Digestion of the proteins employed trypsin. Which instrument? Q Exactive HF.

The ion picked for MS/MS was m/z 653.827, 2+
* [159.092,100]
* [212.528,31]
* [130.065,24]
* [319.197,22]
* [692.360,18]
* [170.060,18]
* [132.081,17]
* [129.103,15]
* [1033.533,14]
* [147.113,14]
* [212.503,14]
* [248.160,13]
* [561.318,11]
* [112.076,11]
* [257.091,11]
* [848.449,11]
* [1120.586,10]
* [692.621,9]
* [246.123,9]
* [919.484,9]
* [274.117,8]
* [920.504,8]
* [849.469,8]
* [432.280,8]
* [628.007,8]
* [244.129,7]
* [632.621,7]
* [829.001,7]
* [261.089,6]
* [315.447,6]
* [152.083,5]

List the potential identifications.
WSNAK[Formyl]MEIATK, probability 90%

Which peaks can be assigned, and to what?
129.103 y1-H2O | 147.113 y1 | 159.092 immonium W | 246.123 a2 | 248.160 y2 | 261.089 int ME | 274.117 b2 | 319.197 y3 | 432.280 y4 | 561.318 y5 | 692.360 y6 | 848.449 y7 | 919.484 y8 | 1033.533 y9 | 1120.586 y10